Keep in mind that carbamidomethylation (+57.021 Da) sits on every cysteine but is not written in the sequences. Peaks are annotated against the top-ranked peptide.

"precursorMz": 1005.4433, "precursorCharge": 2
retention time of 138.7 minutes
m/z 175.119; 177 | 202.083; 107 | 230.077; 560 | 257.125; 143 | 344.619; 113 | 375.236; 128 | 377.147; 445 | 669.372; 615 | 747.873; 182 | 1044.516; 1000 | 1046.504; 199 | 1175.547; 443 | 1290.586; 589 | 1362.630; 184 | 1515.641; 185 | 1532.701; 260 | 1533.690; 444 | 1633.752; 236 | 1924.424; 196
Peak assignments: 175.119 = y1 | 375.236 = y3 | 669.372 = y5 | 1044.516 = y8 | 1175.547 = y9 | 1290.586 = y10 | 1532.701 = y13 | 1633.752 = y14 | 230.077 = b2 | 377.147 = b3 | 202.083 = a2
Top candidate: NDFTGNADMPYDFFLSR
Conf.: 99%
Precursor error: +4.7 ppm | Matched intensity: 73% | Backbone bonds with an ion: 9 of 16 | Order taken from the database: N1-D2, G5-A7, P10-D12, L15-S16

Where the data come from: Sample details: organism: Thalassiosira pseudonana; strain: CCMP1335; material: whole cells; treatment: cobalt added (no zinc); time: log phase; medium: EDTA-buffered trace metal seawater medium. Protease used: trypsin. Instrument of acquisition: Q Exactive.